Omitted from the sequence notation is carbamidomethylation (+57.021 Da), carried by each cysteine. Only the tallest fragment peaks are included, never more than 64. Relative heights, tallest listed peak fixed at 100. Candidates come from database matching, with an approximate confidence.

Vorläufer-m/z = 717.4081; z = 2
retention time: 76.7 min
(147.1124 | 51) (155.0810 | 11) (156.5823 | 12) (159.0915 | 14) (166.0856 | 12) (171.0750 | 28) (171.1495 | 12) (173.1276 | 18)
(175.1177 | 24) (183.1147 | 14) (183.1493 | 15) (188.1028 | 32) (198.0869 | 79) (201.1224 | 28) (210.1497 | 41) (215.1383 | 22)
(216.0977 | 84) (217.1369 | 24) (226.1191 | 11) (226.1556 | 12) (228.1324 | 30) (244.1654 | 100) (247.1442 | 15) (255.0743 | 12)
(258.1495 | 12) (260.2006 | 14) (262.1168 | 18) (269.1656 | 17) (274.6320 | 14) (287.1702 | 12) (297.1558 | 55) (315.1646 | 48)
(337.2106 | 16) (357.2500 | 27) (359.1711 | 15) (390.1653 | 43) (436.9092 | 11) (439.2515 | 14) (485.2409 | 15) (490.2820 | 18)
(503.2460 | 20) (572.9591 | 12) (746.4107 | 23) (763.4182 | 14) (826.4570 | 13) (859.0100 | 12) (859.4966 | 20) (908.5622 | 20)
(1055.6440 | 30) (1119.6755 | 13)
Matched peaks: 147.1124 = y1 +K, 244.1654 = y2 +P, 357.2500 = y3 +L, 746.4107 = y6 +EM[Oxidation]L, 859.4966 = y7 +I, 216.0977 = b2 +NT, 315.1646 = b3 +V, 226.1556 = y2-H2O, 1055.6440 = y9-CH4SO, 198.0869 = b2-H2O, 297.1558 = b3-H2O, 188.1028 = a2, 287.1702 = a3, 173.1276 = TV-CO internal, 183.1147 = TV-H2O internal, 201.1224 = TV internal, 247.1442 = VF internal
Putative peptide: NTVFLIEM[Oxidation]LLPK (confidence 0.99)
Mods: oxidation on M8 | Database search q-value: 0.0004 | Protein's organism: Homo sapiens

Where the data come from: The sample was prepared from Homo sapiens. Proteins were digested with trypsin. The measurements were made on Q Exactive HF.